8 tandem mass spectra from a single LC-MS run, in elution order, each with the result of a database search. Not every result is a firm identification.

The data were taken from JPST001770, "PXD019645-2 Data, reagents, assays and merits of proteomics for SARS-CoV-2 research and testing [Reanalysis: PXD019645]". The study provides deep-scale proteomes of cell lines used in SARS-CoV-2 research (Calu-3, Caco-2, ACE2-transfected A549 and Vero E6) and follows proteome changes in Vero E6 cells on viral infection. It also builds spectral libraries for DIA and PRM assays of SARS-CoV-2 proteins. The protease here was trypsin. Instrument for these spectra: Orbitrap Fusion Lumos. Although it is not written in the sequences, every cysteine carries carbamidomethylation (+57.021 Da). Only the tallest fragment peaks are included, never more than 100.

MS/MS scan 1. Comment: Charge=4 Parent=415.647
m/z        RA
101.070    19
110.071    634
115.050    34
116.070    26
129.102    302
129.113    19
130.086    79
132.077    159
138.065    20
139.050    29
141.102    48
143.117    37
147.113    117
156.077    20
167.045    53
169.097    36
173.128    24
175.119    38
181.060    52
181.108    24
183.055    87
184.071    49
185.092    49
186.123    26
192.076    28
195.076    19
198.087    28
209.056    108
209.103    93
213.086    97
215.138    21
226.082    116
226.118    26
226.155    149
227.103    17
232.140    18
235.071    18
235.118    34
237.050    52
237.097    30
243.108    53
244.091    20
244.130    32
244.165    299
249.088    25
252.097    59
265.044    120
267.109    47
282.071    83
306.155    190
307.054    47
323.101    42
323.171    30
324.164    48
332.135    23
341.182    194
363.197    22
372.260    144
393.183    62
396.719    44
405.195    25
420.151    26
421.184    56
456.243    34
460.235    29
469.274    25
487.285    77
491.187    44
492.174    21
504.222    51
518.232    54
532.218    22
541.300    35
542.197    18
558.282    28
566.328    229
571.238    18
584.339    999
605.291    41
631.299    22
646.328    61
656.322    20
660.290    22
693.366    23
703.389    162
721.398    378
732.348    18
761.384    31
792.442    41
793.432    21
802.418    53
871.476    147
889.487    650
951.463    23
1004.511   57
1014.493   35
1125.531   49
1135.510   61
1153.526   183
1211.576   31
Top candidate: no reliable match
Precursor neutral mass: 1658.559 Da

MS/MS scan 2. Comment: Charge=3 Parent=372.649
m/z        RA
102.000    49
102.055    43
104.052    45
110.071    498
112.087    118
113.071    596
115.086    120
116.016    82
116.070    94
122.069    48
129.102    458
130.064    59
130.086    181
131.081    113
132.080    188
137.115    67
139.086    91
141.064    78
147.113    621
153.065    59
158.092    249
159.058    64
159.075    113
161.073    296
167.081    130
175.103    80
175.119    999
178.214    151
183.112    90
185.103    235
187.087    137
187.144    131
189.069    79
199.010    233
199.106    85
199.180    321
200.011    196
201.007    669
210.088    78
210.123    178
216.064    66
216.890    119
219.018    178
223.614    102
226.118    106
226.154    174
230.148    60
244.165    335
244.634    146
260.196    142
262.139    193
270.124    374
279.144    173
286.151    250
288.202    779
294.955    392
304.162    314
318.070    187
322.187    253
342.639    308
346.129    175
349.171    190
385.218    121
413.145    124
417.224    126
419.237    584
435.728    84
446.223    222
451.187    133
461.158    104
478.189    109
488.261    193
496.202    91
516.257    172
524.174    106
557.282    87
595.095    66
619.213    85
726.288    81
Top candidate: unassigned
Precursor neutral mass: 1114.925 Da

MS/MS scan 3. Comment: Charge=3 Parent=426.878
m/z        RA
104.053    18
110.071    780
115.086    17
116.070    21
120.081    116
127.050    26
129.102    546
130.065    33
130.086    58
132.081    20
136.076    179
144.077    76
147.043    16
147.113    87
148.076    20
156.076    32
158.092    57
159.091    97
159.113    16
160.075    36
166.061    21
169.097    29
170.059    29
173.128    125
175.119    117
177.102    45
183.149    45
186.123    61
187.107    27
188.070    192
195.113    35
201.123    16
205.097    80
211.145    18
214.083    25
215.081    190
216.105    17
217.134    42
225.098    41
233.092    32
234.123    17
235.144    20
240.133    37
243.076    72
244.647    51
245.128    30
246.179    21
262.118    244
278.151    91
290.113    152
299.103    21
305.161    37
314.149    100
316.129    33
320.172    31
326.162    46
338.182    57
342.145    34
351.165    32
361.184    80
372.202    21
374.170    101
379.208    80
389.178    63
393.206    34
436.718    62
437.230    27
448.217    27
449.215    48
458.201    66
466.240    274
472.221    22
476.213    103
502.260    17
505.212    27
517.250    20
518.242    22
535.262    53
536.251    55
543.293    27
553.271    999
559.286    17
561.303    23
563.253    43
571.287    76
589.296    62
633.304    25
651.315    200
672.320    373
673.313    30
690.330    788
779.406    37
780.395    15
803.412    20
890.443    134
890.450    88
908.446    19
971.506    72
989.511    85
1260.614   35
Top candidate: unidentified
Precursor neutral mass: 1277.612 Da

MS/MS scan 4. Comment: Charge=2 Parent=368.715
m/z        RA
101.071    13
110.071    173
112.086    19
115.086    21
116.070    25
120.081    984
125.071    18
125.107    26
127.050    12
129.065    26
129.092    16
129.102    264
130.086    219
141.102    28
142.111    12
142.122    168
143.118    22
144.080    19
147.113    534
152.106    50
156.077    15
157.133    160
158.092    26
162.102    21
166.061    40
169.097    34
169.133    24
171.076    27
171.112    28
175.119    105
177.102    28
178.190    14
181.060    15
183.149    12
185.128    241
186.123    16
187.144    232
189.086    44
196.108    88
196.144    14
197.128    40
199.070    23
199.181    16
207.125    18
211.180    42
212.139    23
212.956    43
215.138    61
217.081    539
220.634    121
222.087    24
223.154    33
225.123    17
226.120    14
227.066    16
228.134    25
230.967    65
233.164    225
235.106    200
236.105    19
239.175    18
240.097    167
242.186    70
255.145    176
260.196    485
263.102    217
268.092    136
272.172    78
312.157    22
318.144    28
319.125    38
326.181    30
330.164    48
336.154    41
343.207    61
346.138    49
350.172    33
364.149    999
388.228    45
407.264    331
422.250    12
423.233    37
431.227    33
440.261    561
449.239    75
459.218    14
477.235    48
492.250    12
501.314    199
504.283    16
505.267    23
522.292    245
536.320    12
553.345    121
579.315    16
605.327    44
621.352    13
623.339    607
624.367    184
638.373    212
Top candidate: unknown
Precursor neutral mass: 735.415 Da

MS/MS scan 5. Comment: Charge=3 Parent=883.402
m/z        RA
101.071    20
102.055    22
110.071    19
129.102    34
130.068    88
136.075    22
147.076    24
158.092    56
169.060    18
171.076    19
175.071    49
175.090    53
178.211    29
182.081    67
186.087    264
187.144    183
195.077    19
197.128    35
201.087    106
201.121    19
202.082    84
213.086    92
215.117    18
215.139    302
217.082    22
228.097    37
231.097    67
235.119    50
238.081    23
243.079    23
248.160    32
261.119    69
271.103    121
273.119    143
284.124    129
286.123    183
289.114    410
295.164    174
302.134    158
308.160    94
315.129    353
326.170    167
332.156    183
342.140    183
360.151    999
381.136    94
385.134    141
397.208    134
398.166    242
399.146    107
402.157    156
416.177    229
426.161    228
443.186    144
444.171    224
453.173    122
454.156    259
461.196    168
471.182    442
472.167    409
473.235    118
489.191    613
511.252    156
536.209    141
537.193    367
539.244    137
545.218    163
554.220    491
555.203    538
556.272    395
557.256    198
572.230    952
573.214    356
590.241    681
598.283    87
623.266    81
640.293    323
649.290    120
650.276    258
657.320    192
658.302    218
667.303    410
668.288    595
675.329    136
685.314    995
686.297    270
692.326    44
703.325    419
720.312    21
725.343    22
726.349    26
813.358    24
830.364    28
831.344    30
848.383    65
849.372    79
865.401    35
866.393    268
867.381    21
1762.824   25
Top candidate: none found
Precursor neutral mass: 2647.184 Da

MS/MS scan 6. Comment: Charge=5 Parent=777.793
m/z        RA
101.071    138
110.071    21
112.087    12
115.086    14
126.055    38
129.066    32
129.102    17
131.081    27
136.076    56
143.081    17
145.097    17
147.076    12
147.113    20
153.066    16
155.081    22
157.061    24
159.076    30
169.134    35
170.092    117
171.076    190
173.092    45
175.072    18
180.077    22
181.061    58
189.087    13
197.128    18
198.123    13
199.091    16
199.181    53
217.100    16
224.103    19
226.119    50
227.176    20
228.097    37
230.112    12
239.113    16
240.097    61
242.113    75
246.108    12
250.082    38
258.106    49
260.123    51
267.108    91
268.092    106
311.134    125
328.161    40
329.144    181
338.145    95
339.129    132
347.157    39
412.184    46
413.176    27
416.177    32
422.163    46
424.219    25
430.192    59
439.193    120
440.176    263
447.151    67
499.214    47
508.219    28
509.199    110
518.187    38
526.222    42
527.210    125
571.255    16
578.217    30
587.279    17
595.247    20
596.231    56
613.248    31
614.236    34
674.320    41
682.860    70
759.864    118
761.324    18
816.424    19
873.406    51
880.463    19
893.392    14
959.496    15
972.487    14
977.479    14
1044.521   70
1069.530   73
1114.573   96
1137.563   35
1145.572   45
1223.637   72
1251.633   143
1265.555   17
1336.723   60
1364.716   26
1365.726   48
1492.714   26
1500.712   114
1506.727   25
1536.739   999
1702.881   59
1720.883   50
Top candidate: no reliable match
Precursor neutral mass: 3883.929 Da

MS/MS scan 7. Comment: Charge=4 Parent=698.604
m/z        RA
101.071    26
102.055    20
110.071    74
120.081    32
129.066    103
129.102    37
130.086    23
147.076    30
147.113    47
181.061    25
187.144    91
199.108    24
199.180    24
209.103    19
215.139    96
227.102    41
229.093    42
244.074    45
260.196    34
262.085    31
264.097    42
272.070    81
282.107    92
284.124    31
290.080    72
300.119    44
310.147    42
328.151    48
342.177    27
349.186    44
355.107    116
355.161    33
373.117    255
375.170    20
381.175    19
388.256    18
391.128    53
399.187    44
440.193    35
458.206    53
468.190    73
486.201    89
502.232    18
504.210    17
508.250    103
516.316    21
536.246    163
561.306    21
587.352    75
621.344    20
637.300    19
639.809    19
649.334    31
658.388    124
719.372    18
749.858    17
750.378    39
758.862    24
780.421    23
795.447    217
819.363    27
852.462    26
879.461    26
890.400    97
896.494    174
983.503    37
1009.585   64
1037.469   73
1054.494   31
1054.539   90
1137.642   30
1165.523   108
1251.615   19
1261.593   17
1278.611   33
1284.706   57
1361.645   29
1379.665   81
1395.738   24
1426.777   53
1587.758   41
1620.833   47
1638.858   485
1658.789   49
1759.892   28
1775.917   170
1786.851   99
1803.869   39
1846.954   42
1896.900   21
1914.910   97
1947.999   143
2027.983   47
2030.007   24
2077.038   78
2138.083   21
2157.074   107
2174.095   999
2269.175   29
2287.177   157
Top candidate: no peptide assigned
Precursor neutral mass: 2790.387 Da

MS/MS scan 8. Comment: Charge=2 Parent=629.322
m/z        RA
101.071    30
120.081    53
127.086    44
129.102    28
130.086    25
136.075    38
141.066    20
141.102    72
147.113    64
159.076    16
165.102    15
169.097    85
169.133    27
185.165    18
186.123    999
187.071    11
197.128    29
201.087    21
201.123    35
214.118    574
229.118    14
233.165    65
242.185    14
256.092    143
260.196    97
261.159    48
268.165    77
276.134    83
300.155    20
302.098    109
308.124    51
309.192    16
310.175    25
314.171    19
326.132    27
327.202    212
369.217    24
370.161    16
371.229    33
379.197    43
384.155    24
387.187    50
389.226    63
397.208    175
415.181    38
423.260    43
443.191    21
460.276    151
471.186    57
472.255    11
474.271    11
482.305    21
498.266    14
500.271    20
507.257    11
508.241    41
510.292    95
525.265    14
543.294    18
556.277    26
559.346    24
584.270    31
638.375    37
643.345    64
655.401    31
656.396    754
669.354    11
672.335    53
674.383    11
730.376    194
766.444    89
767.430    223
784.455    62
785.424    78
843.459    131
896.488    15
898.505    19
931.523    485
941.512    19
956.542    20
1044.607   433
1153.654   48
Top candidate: unidentified
Precursor neutral mass: 1256.629 Da